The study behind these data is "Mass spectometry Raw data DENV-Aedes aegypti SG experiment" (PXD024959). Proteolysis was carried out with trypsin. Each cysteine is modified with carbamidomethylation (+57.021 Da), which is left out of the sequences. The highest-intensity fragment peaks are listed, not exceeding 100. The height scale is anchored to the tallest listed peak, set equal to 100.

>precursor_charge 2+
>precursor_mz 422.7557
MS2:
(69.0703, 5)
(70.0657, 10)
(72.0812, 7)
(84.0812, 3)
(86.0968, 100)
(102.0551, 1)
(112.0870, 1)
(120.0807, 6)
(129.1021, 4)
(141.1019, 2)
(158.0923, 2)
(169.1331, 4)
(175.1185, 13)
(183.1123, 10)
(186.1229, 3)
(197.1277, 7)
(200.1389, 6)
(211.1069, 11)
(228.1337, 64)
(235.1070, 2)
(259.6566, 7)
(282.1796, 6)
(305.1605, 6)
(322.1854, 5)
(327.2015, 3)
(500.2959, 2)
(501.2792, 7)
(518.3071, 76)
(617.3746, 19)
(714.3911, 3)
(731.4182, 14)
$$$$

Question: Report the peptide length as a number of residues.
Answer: Its length is 7 residues.

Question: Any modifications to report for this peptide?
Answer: None to report.

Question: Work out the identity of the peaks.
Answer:
ion	m/z
y1 +R	175.1185
y2 +F	322.1854
y4 +PV	518.3071
y4++	259.6566
y5 +V	617.3746
y6 +N	731.4182
b2 +IN	228.1337
b3 +V	327.2015
y1-NH3	158.0923
y2-NH3	305.1605
y4-H2O	500.2959
y4-NH3	501.2792
y6-NH3	714.3911
b2-NH3	211.1069
a2	200.1389
internal-VP-CO	169.1331
internal-VP	197.1277
Imm-P	70.0657
Imm-V	72.0812
Imm-L/I	86.0968
Imm-R-NH3	112.0870
Imm-F	120.0807

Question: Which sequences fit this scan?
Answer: INVPVFR (0.99)

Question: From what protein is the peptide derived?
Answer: Integral membrane protein 2 (AaeL_AAEL001913, Q17JW0, Aedes aegypti), residues 185 to 191 (shared; other genes: 2).

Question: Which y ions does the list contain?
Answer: y1, y2, y4, y5 and y6.

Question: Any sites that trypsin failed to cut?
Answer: None present.

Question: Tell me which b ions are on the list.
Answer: b2 and b3.